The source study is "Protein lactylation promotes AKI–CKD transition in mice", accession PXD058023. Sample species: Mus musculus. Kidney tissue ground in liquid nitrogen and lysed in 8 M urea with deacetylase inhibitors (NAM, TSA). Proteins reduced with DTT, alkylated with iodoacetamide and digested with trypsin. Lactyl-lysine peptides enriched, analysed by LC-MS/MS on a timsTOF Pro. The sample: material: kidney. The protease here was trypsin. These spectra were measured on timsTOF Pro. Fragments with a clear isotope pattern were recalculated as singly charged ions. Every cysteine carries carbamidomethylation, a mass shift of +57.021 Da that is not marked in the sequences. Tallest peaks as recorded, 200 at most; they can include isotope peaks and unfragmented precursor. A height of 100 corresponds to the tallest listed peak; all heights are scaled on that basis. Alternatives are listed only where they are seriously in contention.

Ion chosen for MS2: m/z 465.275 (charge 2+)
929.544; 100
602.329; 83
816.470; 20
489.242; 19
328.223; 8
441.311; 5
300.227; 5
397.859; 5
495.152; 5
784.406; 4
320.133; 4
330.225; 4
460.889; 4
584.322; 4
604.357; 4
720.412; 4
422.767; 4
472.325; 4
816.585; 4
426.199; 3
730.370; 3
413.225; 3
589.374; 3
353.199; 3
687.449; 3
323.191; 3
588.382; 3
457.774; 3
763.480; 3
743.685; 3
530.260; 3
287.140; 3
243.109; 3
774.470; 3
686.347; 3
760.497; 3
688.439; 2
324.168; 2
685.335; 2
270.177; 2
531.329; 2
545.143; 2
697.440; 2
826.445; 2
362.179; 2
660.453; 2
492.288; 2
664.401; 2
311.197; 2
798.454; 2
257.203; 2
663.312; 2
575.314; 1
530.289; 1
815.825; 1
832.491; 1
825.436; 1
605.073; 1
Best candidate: LK(+86.04)LFVSH
ID confidence: 90%
Formula: C45H72N10O11
Taxon: Mus musculus
Observed mass: 928.535 Da
Peptide ends: one end was not made by the enzyme
Stretches of unproven order: none
Fragment assignments: 243.11 = y2 | 300.23 = a2 | 311.20 = b2-NH3 | 324.17 = y3-H2O | 328.22 = b2 | 441.31 = b3 | 489.24 = y4 | 584.32 = y5-H2O | 588.38 = b4 | 602.33 = y5 | 687.45 = b5 | 774.47 = b6 | 798.45 = y6-H2O | 816.47 = y6 | 929.54 = p